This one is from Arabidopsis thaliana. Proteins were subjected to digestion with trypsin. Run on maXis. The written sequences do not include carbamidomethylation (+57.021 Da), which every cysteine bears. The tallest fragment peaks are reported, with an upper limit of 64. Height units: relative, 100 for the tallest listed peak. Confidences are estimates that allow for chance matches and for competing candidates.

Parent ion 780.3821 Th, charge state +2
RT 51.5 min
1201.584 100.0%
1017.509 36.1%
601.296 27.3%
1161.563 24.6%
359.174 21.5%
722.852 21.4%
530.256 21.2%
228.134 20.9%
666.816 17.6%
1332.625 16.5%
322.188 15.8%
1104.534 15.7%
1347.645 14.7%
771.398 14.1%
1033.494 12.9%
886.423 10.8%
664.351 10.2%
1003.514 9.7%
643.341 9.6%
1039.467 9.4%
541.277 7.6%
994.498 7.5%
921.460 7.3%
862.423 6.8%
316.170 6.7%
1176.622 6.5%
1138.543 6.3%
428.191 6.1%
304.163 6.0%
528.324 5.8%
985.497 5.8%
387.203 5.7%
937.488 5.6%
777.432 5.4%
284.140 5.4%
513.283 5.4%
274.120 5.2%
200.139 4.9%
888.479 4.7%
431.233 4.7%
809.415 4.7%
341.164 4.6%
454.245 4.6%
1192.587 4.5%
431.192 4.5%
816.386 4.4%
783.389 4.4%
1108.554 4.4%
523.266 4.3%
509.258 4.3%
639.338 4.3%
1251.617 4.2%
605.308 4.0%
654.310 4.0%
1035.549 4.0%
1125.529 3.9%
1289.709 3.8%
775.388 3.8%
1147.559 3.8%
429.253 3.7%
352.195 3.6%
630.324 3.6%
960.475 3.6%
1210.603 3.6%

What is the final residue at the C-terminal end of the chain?
Arginine (R).

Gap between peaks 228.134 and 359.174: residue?
A difference of 131.040 is observed; it matches methionine (M), residue mass 131.040.

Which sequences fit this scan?
NIMPAFDQLPEER, probability 99%

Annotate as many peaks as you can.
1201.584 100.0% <y10>
1017.509 36.1% <unknown>
601.296 27.3% <y10^2>
1161.563 24.6% <unknown>
359.174 21.5% <b3>
722.852 21.4% <unknown>
530.256 21.2% <y4>
228.134 20.9% <b2>
666.816 17.6% <y11^2>
1332.625 16.5% <y11>
322.188 15.8% <unknown>
1104.534 15.7% <y9>
1347.645 14.7% <unknown>
771.398 14.1% <y6>
1033.494 12.9% <y8>
886.423 10.8% <y7>
664.351 10.2% <unknown>
1003.514 9.7% <unknown>
643.341 9.6% <y5>
1039.467 9.4% <unknown>
541.277 7.6% <unknown>
994.498 7.5% <unknown>
921.460 7.3% <unknown>
862.423 6.8% <unknown>
316.170 6.7% <unknown>
1176.622 6.5% <unknown>
1138.543 6.3% <unknown>
428.191 6.1% <unknown>
304.163 6.0% <y2>
528.324 5.8% <unknown>
985.497 5.8% <unknown>
387.203 5.7% <unknown>
937.488 5.6% <unknown>
777.432 5.4% <unknown>
284.140 5.4% <unknown>
513.283 5.4% <unknown>
274.120 5.2% <unknown>
200.139 4.9% <a2>
888.479 4.7% <unknown>
431.233 4.7% <unknown>
809.415 4.7% <unknown>
341.164 4.6% <b3-18>
454.245 4.6% <unknown>
1192.587 4.5% <unknown>
431.192 4.5% <int. PAFD>
816.386 4.4% <unknown>
783.389 4.4% <unknown>
1108.554 4.4% <unknown>
523.266 4.3% <unknown>
509.258 4.3% <b5-18>
639.338 4.3% <unknown>
1251.617 4.2% <unknown>
605.308 4.0% <unknown>
654.310 4.0% <unknown>
1035.549 4.0% <unknown>
1125.529 3.9% <unknown>
1289.709 3.8% <unknown>
775.388 3.8% <unknown>
1147.559 3.8% <unknown>
429.253 3.7% <unknown>
352.195 3.6% <unknown>
630.324 3.6% <unknown>
960.475 3.6% <unknown>
1210.603 3.6% <unknown>

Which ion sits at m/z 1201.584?
Peak m/z 1201.584 -> y10: the last 10 residues (PAFDQLPEER), charge 1+.

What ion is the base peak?
m/z 1201.584 corresponds to y10, i.e. the last 10 residues (PAFDQLPEER), charge 1+.

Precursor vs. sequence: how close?
The m/z calculates to 780.3798, so the error is +3.0 ppm.